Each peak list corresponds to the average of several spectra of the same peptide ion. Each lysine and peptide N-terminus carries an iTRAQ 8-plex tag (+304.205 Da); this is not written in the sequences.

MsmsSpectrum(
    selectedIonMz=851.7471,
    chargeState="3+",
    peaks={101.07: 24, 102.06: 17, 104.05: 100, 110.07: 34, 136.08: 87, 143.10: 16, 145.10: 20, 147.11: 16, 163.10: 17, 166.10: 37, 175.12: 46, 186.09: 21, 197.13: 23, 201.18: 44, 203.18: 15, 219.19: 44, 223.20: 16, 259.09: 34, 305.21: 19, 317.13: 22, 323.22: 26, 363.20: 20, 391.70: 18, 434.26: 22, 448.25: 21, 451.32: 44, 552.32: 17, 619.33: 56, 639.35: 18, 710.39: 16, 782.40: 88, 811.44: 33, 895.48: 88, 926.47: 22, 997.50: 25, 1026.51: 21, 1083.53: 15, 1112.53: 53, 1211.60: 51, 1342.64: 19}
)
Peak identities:
- 101.07: imm. Q
- 102.06: imm. E
- 104.05: imm. M
- 136.08: imm. Y
- 175.12: y1+
- 186.09: int. NA
- 305.21: intact tag
- 317.13: int. MGQ
- 363.20: y3+
- 434.26: b1+
- 619.33: b3+
- 639.35: y5+
- 710.39: y6+
- 782.40: b4+
- 811.44: y7+
- 895.48: b5+
- 926.47: y8+
- 997.50: y9+
- 1026.51: b6+
- 1083.53: b7+
- 1112.53: y10+
- 1211.60: b8+
- 1342.64: b9+
Rank 1: ENAYLMGQMVDADTAYITSR [secure, 99%]
Modified residues: only the fixed ones
Molecular formula: C102[13C]7H173N28[15N]O37S2
Calculated mass: 2552.2194 Da
Backbone bonds with an ion: 16 of 19
Source protein: Cystathionine beta-lyase MetC (metC, P06721)
Order not fixed by the main ion series: N2-A3, Y16-I17, T18-S19

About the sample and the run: Sample source (organism): Escherichia coli. Spectra were acquired by HCD fragmentation.